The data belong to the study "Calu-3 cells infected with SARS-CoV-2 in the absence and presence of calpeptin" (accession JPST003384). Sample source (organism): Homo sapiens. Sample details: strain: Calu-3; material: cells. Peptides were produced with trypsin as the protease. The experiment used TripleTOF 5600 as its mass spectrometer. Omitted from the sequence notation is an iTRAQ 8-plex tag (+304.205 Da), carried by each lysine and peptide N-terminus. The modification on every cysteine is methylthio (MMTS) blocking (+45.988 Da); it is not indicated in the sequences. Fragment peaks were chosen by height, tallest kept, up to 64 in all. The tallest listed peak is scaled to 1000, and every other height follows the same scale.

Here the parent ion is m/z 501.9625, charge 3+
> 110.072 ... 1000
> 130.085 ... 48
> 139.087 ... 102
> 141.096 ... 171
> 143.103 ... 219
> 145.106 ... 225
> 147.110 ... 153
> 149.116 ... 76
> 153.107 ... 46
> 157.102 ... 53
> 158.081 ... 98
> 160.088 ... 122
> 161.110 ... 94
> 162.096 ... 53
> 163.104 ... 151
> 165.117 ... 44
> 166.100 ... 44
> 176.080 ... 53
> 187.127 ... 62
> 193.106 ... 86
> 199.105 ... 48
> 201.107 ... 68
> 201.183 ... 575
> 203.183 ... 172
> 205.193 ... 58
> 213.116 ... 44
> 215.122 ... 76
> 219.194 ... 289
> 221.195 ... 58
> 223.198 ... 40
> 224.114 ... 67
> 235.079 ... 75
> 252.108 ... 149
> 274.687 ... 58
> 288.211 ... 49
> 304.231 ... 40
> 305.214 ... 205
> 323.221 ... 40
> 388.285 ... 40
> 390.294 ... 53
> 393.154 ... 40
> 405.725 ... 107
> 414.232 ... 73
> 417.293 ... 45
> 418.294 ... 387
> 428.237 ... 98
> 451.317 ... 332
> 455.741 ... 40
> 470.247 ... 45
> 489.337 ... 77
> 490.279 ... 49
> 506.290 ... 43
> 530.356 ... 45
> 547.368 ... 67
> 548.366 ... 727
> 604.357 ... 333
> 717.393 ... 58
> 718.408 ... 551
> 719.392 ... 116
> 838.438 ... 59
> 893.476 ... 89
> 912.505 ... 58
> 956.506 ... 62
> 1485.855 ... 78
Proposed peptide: IADNHTPK (0.99)
Modified residues: only the fixed ones; Chemical formula: C52[13C]14H110N18[15N]2O19; Theoretical neutral mass: 1502.8667 Da; Intensity explained: 47%; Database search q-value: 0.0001; From protein: Small ubiquitin-related modifier 1 (SUMO1, P63165); Protein positions: 71-78; Taxon: Homo sapiens; Order taken from the database: none
Fragment assignments:
> 110.072 ... 1000 [imm(H)]
> 130.085 ... 48 [?]
> 139.087 ... 102 [?]
> 141.096 ... 171 [?]
> 143.103 ... 219 [?]
> 145.106 ... 225 [?]
> 147.110 ... 153 [?]
> 149.116 ... 76 [?]
> 153.107 ... 46 [?]
> 157.102 ... 53 [?]
> 158.081 ... 98 [?]
> 160.088 ... 122 [?]
> 161.110 ... 94 [?]
> 162.096 ... 53 [?]
> 163.104 ... 151 [?]
> 165.117 ... 44 [?]
> 166.100 ... 44 [?]
> 176.080 ... 53 [?]
> 187.127 ... 62 [?]
> 193.106 ... 86 [?]
> 199.105 ... 48 [internal TP]
> 201.107 ... 68 [?]
> 201.183 ... 575 [?]
> 203.183 ... 172 [?]
> 205.193 ... 58 [?]
> 213.116 ... 44 [?]
> 215.122 ... 76 [?]
> 219.194 ... 289 [?]
> 221.195 ... 58 [?]
> 223.198 ... 40 [?]
> 224.114 ... 67 [internal NH-CO]
> 235.079 ... 75 [?]
> 252.108 ... 149 [internal NH]
> 274.687 ... 58 [y2++]
> 288.211 ... 49 [?]
> 304.231 ... 40 [?]
> 305.214 ... 205 [?]
> 323.221 ... 40 [?]
> 388.285 ... 40 [?]
> 390.294 ... 53 [a1]
> 393.154 ... 40 [?]
> 405.725 ... 107 [?]
> 414.232 ... 73 [?]
> 417.293 ... 45 [?]
> 418.294 ... 387 [b1]
> 428.237 ... 98 [b5++]
> 451.317 ... 332 [y1]
> 455.741 ... 40 [?]
> 470.247 ... 45 [b6-NH3++]
> 489.337 ... 77 [b2]
> 490.279 ... 49 [?]
> 506.290 ... 43 [?]
> 530.356 ... 45 [y2-H2O]
> 547.368 ... 67 [?]
> 548.366 ... 727 [y2]
> 604.357 ... 333 [b3]
> 717.393 ... 58 [?]
> 718.408 ... 551 [b4]
> 719.392 ... 116 [?]
> 838.438 ... 59 [b5-NH3]
> 893.476 ... 89 [?]
> 912.505 ... 58 [?]
> 956.506 ... 62 [b6]
> 1485.855 ... 78 [?]